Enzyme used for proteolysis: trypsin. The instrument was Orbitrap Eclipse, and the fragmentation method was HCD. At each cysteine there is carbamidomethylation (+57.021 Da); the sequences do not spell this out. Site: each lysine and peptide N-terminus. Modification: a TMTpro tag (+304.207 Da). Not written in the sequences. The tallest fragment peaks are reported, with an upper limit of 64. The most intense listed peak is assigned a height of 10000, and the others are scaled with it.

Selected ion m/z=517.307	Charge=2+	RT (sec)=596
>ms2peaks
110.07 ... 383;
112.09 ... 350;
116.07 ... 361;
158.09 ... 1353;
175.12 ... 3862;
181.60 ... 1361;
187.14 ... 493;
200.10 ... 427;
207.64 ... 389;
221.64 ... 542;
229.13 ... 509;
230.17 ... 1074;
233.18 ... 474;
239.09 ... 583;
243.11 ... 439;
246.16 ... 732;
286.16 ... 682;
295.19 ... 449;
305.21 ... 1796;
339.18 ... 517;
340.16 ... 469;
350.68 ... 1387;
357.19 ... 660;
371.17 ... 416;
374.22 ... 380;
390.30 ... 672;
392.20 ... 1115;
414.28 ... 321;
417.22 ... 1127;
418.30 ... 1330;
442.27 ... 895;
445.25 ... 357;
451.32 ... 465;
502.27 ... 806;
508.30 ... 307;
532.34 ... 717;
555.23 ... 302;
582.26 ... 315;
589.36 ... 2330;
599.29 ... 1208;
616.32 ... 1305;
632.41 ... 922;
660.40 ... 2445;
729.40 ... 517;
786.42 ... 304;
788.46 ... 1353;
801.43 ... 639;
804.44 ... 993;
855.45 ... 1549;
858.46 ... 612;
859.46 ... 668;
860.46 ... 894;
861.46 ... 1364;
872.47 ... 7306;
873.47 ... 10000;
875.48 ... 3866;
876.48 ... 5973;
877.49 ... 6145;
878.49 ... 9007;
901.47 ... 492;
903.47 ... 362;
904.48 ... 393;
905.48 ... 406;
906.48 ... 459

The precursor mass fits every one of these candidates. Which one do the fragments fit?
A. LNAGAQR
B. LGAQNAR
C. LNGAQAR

C

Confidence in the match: 0.99
Peak assignments:
ion	m/z
y1	175.12
y2	246.16
y3	374.22
y4	445.25
y5	502.27
y6	616.32
b1	418.30
b2	532.34
b3	589.36
b4	660.40
b5	788.46
y1-NH3	158.09
y2-NH3	229.13
y3-NH3	357.19
y6-NH3	599.29
a1	390.30
a4	632.41
prec-H2O++	508.30
int NGA	243.11
int NGAQ	371.17
imm. R-NH3	112.09
whole tag	305.21